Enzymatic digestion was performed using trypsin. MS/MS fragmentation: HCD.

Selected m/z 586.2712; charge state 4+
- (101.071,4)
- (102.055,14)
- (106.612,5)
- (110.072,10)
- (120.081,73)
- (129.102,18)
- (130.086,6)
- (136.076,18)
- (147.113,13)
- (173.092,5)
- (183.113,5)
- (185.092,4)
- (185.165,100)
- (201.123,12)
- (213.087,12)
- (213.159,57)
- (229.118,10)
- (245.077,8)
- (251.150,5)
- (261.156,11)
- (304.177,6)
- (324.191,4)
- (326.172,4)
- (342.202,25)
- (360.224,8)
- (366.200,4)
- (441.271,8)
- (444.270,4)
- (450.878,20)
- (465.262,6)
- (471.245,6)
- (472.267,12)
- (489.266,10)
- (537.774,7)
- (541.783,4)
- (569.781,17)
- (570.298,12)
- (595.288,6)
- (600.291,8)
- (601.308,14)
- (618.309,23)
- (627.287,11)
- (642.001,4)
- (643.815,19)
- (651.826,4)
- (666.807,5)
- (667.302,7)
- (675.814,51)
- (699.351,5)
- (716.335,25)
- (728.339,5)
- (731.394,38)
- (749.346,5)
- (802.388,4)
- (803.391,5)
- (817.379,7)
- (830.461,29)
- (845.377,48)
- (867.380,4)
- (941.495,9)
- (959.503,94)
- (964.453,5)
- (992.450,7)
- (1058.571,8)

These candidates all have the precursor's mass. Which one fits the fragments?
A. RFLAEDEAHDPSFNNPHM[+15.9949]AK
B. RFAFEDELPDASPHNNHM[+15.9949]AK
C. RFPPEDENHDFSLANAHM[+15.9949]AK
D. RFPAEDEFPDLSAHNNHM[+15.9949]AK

Answer: D
b and y ion matches: 2 for A, 5 for B, 2 for C and 12 for D.

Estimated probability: 95%
Ion assignments:
- imm(F), 120.08
- y12²⁺, 675.81
- b7, 845.38
- b6, 716.34
- y12³⁺, 450.88
- y12-CH4SO²⁺, 643.82
- y1-H2O, 129.10
- imm(E), 102.06
- b5, 601.31
- y1, 147.11
- b4, 472.27
- y2-NH3, 201.12
- y11²⁺, 627.29
- imm(H), 110.07
- b8, 992.45
- y12-NH3²⁺, 667.30
- a7, 817.38
- y11-CH4SO²⁺, 595.29
- y1-NH3, 130.09
- b2, 304.18
- a8, 964.45
- y7-CH4SO, 803.39
- y13²⁺, 749.35
- y12-H2O²⁺, 666.81
- y7, 867.38
- a4, 444.27
- internal PDL, 326.17